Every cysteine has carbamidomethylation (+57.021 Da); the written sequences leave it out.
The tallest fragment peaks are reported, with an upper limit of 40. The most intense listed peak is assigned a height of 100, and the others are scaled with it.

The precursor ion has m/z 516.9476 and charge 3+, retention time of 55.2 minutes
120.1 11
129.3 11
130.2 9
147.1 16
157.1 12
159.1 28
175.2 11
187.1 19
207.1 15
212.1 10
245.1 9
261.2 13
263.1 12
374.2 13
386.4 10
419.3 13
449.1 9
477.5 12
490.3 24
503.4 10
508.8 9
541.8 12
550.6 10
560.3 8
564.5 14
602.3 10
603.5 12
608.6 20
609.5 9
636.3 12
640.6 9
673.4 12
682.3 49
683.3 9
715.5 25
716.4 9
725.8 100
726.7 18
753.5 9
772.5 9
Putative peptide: VSFDEQKLVENIK (0.98)
Formula: C69H113N17O23; Calculated mass: 1547.8195 Da; Precursor mass error: +0.9 ppm; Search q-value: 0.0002; Protein: Large ribosomal subunit protein uL1 (rplA, A9W8M1); Taxon: Methylorubrum extorquens
Assignments:
120.1 11 immonium F
129.3 11 ?
130.2 9 ?
147.1 16 y1
157.1 12 ?
159.1 28 a2
175.2 11 ?
187.1 19 b2
207.1 15 ?
212.1 10 ?
245.1 9 ?
261.2 13 ?
263.1 12 ?
374.2 13 y3
386.4 10 ?
419.3 13 ?
449.1 9 ?
477.5 12 ?
490.3 24 ?
503.4 10 y4
508.8 9 ?
541.8 12 ?
550.6 10 ?
560.3 8 b5-18
564.5 14 ?
602.3 10 y5
603.5 12 ?
608.6 20 y10^2
609.5 9 ?
636.3 12 ?
640.6 9 ?
673.4 12 ?
682.3 49 y11^2
683.3 9 ?
715.5 25 y6
716.4 9 y6 iso1
725.8 100 y12^2
726.7 18 ?
753.5 9 ?
772.5 9 ?

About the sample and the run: The sample material stems from Methylorubrum extorquens PA1. Conditions of this sample: strain: PA1; material: bacterial cells. enzyme=trypsin. Instrument: Orbitrap Fusion, HCD. The fragment scans are low resolution (about ±0.5 m/z).